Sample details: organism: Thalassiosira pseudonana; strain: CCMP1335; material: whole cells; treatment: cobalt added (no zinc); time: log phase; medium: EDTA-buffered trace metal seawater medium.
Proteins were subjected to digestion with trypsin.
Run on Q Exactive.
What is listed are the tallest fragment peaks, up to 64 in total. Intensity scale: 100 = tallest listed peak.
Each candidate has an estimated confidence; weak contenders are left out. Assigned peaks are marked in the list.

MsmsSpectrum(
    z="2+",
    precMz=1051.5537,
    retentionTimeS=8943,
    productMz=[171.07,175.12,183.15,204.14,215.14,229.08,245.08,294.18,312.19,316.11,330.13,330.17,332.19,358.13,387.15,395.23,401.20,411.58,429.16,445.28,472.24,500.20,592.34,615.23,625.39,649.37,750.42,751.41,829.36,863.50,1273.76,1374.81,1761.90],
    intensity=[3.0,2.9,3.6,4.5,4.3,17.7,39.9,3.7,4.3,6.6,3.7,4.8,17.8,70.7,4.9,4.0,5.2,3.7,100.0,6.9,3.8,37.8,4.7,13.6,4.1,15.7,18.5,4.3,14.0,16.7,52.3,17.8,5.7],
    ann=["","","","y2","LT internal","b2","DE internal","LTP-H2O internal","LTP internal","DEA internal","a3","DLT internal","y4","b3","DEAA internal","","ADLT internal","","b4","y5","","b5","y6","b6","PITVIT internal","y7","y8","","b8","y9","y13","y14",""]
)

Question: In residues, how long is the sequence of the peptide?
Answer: 21 residues in total.

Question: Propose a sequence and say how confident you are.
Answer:
- [+42.0106]-ADEAADLTPITVITGFLGAGK (prob. 0.99)

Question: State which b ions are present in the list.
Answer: b2, b3, b4, b5, b6 and b8.